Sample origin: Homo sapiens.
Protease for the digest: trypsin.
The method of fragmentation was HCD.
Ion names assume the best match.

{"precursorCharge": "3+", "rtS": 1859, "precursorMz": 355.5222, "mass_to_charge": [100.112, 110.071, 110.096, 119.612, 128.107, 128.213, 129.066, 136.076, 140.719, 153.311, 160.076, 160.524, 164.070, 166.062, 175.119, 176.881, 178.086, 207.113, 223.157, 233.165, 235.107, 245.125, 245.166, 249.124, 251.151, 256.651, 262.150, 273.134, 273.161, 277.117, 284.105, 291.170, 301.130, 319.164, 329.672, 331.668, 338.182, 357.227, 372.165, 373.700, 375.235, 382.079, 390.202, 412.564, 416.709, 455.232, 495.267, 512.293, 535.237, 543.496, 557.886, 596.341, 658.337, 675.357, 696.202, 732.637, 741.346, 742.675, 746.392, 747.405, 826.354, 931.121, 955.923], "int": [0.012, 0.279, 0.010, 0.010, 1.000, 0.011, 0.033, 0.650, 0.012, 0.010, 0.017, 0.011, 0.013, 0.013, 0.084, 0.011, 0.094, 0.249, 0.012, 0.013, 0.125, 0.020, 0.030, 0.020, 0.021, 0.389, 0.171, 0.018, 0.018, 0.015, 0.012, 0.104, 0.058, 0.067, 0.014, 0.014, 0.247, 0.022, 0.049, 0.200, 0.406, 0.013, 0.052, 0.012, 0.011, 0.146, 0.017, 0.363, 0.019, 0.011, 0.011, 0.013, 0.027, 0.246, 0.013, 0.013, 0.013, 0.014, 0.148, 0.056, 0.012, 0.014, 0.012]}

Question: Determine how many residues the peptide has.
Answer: 8 amino acid residues.

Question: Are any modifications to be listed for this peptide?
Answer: Yes (acetylation on the N-terminus).

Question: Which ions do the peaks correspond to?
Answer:
mz,ion
110.071,immonium H
128.107,a1
136.076,immonium Y
175.119,y1
207.113,int. YA-CO
223.157,int. HL-CO
235.107,int. YA
245.125,y2-NH3
251.151,int. HL
256.651,y4^2
262.150,y2
273.134,int. YH-CO
291.170,a2
301.130,int. YH
319.164,b2
329.672,y5-NH3^2
338.182,y5^2
357.227,y3-H2O
372.165,int. AYH
373.700,y6^2
375.235,y3
390.202,b3
455.232,y7^2
495.267,y4-NH3
512.293,y4
675.357,y5
746.392,y6

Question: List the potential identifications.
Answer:
* [Acetyl]-LYAYHLSR: 99%

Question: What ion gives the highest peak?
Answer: The ion a1 accounts for m/z 128.107: the first residue (L), charge 1+, minus CO.

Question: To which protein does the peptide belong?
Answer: Dipeptidyl peptidase 3 (DPP3, Q9NY33), residues 32 to 39.

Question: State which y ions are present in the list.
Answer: y1, y2, y3, y4, y5, y6 and y7.

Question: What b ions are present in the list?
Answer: b2 and b3.